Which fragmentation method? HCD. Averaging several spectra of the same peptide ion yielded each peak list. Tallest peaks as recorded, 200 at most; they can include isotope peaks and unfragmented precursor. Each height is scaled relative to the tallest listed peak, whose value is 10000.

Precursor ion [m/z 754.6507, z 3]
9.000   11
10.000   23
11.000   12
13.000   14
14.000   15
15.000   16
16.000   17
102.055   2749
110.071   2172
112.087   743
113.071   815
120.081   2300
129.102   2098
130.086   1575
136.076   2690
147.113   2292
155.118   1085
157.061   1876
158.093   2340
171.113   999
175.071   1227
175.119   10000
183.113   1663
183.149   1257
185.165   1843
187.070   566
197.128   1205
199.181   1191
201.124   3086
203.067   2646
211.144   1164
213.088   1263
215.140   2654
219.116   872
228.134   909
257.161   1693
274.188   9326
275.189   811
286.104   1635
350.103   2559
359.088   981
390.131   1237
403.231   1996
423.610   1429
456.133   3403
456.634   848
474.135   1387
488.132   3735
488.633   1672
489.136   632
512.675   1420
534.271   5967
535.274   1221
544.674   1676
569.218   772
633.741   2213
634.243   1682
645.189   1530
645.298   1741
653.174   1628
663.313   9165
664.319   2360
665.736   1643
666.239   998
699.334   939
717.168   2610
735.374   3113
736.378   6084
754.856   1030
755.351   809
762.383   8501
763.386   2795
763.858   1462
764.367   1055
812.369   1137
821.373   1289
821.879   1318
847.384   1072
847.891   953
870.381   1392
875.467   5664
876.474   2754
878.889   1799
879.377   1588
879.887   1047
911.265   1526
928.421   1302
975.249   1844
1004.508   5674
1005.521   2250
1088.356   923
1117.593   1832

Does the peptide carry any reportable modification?
Yes. On the peptide: carbamidomethylation on C1 and a potassium ion in place of a proton on E8.

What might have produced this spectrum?
- C(cam)DMVDDEELLELVEMEVR, carrying a potassium ion in place of a proton (+37.956 Da) at an undetermined site: 99%

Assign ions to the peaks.
y1 (175.119), y2 (274.188), y3 (403.231), y4 (534.271), y5 (663.313), y6 (762.383), y7 (875.467), y8 (1004.508), y9 (1117.593), y11(2+) (699.334), y12(2+) (763.858), y13(2+) (821.373), y14(2+) (878.889), y15(2+) (928.421), y1-NH3 (158.093), y2-NH3 (257.161), y5-H2O (645.298), y13-H2O(2+) (812.369), y14-NH3(2+) (870.381), internal-EME (390.131), imm. E (102.055), imm. R-NH3 (112.087), y2 iso1 (275.189), y4 iso1 (535.274), y5 iso1 (664.319), y6 iso1 (763.386), y12(2+) iso1 (764.367), y13(2+) iso1 (821.879), y7 iso1 (876.474), y14(2+) iso1 (879.377), y14(2+) iso2 (879.887), y8 iso1 (1005.521)

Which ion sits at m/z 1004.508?
The annotation at m/z 1004.508 is y8, which stands for the last 8 residues (ELVEMEVR), charge 1+.

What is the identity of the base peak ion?
The peak at m/z 175.119 is the ion y1, which here means the last residue (R), charge 1+.

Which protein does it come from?
Elongation factor Tu 2 (tufB, P0CE48), residues 138 to 155; the same sequence is also encoded elsewhere (other genes: 1).